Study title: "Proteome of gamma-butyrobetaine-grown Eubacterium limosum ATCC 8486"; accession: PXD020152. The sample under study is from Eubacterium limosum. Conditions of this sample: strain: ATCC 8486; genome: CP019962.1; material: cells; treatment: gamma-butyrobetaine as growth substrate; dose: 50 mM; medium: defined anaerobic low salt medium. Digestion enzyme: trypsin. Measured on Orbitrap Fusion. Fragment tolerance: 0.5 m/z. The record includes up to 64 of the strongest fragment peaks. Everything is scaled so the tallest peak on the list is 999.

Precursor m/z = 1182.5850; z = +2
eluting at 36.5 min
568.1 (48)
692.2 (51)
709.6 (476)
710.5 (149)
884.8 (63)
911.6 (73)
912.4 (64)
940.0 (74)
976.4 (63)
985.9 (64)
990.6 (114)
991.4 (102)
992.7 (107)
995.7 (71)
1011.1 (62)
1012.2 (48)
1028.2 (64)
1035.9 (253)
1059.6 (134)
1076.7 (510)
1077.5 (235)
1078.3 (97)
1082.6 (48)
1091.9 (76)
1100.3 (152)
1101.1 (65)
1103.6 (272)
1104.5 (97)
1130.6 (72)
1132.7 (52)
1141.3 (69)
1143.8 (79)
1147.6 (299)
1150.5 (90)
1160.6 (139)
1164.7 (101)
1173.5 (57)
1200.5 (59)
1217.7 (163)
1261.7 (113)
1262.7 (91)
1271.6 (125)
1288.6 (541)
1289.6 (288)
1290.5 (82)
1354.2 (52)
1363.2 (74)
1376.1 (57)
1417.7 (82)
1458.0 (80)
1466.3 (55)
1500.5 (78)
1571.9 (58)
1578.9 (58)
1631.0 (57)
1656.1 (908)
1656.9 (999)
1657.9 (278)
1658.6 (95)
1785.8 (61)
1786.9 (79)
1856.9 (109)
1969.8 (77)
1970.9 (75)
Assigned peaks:
mz,ion
1076.7,y(10)
1147.6,y(11) +A
1261.7,y(12) +N
1011.1,y(18)(2+)
990.6,b(8)
1103.6,b(9) +L
1217.7,b(10) +N
1288.6,b(11) +A
1571.9,b(14) +PAD
1785.8,b(16) +TI
1856.9,b(17) +A
1100.3,b(20)(2+) +LTQ
1130.6,y(11)-NH3
1200.5,b(10)-NH3
1271.6,b(11)-NH3
1059.6,y(10)-NH3 or y(19)-H2O(2+)
1104.5,b(9) 13C
1262.7,y(12) 13C
1289.6,b(11) 13C
1786.9,b(16) 13C
Peptide: LDDEM(+15.99)KELLNAPADTIALTQF
P(correct): 0.99
Modified residues: oxidation on M5
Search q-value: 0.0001
Measured neutral mass: 2363.155 Da
Order not shown by the fragments: L1-D3, E4-L8, P12-D14, T15-I16, L18-Q20